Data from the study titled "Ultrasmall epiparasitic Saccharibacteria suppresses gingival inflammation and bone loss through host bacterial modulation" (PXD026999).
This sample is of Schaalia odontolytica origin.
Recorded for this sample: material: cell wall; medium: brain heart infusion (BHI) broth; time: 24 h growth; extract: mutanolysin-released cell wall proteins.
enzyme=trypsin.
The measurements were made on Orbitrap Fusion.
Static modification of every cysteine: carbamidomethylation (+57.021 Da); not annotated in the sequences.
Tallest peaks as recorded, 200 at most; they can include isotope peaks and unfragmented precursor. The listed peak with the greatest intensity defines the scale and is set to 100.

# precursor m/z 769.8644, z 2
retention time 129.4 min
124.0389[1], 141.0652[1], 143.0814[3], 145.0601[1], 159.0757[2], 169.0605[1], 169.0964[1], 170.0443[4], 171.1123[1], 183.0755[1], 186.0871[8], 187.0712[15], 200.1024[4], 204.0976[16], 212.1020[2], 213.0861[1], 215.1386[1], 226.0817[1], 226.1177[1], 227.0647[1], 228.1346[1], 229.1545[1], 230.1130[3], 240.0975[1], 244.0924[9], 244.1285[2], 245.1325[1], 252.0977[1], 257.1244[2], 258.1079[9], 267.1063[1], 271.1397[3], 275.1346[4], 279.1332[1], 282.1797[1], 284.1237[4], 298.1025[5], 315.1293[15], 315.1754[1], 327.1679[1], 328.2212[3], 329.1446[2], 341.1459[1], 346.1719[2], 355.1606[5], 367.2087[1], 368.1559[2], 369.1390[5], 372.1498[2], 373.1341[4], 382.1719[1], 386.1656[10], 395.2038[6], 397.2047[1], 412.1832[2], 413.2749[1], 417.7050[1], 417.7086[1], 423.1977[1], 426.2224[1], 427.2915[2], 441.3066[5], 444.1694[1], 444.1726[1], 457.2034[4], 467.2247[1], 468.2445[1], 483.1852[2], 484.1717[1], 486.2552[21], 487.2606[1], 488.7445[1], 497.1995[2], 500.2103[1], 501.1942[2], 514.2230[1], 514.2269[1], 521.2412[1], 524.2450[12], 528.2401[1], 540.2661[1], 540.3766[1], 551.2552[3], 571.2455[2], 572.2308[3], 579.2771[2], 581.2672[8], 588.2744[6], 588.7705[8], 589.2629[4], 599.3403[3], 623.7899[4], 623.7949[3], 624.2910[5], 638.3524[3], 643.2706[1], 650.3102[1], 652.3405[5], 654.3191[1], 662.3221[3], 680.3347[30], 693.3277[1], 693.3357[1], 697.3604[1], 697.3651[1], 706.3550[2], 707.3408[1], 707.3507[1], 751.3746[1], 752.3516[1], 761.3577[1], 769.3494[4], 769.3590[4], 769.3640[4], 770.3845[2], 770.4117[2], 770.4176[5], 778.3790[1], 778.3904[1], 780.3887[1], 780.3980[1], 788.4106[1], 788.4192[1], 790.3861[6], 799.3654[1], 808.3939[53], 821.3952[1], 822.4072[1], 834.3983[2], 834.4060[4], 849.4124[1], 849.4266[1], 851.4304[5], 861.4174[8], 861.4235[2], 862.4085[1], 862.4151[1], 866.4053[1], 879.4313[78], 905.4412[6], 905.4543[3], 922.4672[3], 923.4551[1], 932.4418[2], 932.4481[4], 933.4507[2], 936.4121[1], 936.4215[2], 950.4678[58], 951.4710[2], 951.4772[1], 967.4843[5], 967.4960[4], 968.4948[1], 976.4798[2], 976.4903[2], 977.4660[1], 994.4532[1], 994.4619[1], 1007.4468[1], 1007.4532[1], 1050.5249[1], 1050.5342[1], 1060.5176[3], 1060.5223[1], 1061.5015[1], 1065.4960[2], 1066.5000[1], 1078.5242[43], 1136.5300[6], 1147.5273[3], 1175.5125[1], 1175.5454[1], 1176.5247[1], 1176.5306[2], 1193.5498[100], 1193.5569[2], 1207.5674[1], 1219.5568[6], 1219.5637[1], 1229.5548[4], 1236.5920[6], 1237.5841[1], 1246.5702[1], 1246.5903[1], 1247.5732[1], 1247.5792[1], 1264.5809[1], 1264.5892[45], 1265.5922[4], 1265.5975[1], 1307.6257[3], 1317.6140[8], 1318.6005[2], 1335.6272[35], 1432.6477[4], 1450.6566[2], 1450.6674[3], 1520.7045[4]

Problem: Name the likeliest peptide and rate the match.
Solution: TGVHEGVQAAQDAANA - firm, 99%

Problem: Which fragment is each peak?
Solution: 204.10 y_2 | 275.13 y_3 | 346.17 y_4 | 589.26 y_6 | 159.08 b_2 | 395.20 b_4 | 524.25 b_5 | 581.27 b_6 | 680.33 b_7 | 808.39 b_8 | 879.43 b_9 | 950.47 b_10 | 1078.52 b_11 | 1193.56 b_12 | 1264.59 b_13 | 1335.63 b_14 | 186.09 y_2-H2O | 187.07 y_2-NH3 | 257.12 y_3-H2O | 258.11 y_3-NH3 | 329.14 y_4-NH3 | 444.17 y_5-NH3 | 571.25 y_6-H2O | 572.23 y_6-NH3 | 643.27 y_7-NH3 | 141.07 b_2-H2O | 662.32 b_7-H2O | 790.39 b_8-H2O | 861.42 b_9-H2O | 862.41 b_9-NH3 | 467.22 b_10-NH3(2+) | 1060.52 b_11-H2O | 1061.50 b_11-NH3 | 1175.55 b_12-H2O | 1176.53 b_12-NH3 | 588.27 b_12-H2O(2+) | 588.77 b_12-NH3(2+) | 1246.57 b_13-H2O | 1247.57 b_13-NH3 | 623.79 b_13-H2O(2+) | 624.29 b_13-NH3(2+) | 1317.61 b_14-H2O | 1318.60 b_14-NH3 | 1432.65 b_15-NH3 | 367.21 a_4 | 652.34 a_7 | 780.40 a_8 | 851.43 a_9 | 922.47 a_10 | 1050.53 a_11 | 1236.59 a_13 | 1307.63 a_14 | 143.08 int AA | 200.10 int QA | 228.13 int VQ | 244.09 int QD | 267.11 int HE | 271.14 int QAA | 315.13 int AQD | 372.15 int DAAN | 386.17 int AAQD | 423.20 int GVHE | 951.47 b_10 M+1 | 951.48 b_10 M+1 | 1247.58 b_13-H2O M+1 | 1265.59 b_13 M+1 | 1265.60 b_13 M+1

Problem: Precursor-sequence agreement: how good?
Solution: The mass error is +1.4 ppm, as the calculated m/z is 769.8633.